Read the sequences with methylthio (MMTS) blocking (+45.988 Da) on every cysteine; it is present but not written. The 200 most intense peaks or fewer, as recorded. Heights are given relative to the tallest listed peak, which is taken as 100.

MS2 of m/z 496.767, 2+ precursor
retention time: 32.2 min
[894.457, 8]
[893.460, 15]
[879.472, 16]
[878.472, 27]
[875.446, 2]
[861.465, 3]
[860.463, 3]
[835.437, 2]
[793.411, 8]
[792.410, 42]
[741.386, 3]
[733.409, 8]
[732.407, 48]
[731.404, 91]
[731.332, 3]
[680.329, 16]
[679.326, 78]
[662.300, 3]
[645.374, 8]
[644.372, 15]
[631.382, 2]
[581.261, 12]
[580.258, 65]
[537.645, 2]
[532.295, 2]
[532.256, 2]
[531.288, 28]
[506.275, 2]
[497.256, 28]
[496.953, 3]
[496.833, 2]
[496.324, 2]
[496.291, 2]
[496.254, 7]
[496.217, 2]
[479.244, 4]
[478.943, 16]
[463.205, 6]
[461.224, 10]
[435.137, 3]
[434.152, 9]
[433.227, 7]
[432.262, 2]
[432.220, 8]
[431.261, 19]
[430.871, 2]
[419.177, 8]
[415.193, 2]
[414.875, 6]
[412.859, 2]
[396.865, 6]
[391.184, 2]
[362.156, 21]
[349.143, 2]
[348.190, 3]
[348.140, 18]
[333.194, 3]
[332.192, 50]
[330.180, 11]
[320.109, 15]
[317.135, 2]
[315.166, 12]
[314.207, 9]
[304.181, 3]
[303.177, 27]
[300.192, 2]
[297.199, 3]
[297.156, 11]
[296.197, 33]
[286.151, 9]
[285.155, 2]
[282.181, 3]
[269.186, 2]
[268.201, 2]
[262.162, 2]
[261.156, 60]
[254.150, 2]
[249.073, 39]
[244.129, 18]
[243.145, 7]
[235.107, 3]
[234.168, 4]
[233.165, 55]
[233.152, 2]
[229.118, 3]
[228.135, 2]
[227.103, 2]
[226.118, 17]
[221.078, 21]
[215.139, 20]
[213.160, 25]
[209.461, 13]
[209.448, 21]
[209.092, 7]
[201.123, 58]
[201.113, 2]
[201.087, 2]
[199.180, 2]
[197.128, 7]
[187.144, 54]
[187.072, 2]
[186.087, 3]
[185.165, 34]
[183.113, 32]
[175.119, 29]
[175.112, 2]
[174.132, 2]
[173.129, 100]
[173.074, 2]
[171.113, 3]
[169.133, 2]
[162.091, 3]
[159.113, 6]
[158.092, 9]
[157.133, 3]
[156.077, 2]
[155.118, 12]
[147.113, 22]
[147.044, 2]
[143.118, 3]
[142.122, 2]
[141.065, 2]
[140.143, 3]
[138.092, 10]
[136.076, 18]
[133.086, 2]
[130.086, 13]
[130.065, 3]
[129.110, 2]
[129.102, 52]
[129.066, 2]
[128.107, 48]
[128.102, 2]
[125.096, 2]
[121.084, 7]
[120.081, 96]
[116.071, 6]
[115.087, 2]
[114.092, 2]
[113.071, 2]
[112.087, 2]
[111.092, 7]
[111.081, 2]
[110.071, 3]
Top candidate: VTIVCVANK
Posterior probability: 99%
Other candidates: nothing close
Modifications: only the fixed ones | Chemical formula: C42H77N11O12S2 | Monoisotopic mass: 991.5195 Da | Matched intensity: 43% | Cleavages seen: 8 of 8 | Precursor neutral mass: 991.519 Da | Peptide ends: one end was not made by the enzyme
Labelled peaks: 173.129 is a2; 679.326 is y6; 580.258 is y5; 261.156 is y2; 201.123 is b2; 129.102 is y1-H2O; 332.192 is y3; 792.410 is y7; 296.197 is b3-H2O; 183.113 is b2-H2O; 147.113 is y1; 362.156 is IVC internal; 431.261 is y4; 244.129 is y2-NH3; 348.140 is VCV internal; 680.329 is y6 M+1; 893.460 is y8; 320.109 is CVA internal; 130.086 is y1-NH3; 315.166 is y3-NH3; 581.261 is y5 M+1; 461.224 is IVCV internal; 314.207 is b3; 434.152 is CVAN internal; 419.177 is VCVA internal; 894.457 is y8 M+1; 793.411 is y7 M+1; 243.145 is y2-H2O; 463.205 is TIVC internal; 662.300 is y6-NH3; 297.199 is b3-H2O M+1; 333.194 is y3 M+1; 262.162 is y2 M+1; 875.446 is y8-H2O; 432.262 is y4 M+1; 349.143 is VCV internal M+1; 285.155 is VAN internal; 174.132 is a2 M+1

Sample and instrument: The study covers Caenorhabditis elegans and Homo sapiens. Conditions of this sample: strain: HEK293; material: cells; genotype: HA::AdipoR2 stable expression; extract: anti-HA immunoprecipitate; method: Q Exactive HF, HCD. Digestion enzyme: trypsin. Fragmentation method: HCD.